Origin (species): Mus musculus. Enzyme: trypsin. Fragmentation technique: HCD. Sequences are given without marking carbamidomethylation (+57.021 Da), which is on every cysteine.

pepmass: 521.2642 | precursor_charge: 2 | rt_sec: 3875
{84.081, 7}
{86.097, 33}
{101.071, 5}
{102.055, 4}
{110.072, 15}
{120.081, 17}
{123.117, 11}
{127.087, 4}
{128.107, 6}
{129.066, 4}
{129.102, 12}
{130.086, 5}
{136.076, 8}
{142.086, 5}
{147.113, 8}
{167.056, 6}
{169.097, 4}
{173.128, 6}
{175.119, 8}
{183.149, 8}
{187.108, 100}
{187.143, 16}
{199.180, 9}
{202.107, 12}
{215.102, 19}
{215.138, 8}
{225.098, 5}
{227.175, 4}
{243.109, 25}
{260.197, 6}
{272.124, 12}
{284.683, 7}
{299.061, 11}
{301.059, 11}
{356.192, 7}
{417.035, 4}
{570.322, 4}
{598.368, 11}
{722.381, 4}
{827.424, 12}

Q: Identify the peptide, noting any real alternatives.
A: DVGAETLLHS
Reliability: 99%

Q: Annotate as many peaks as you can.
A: {"y2": 243.109, "y3": 356.192, "y5": 570.322, "y8": 827.424, "b2": 215.102, "b3": 272.124, "y2-H2O": 225.098, "a2": 187.108, "internal GA-CO": 101.071, "internal GA": 129.066, "internal TL-CO": 187.143, "internal LL-CO": 199.180, "internal TL": 215.138, "internal LL": 227.175, "imm. L/I": 86.097, "imm. E": 102.055, "imm. H": 110.072}

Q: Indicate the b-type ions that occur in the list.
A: b2 and b3.

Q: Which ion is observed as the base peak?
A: Assignment for m/z 187.108: a2, i.e. the first 2 residues (DV), charge 1+, minus CO.

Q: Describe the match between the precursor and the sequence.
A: Calc. m/z 521.2642, error 0.0 ppm.

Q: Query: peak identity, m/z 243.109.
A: At m/z 243.109: y2, corresponding to the last 2 residues (HS), charge 1+.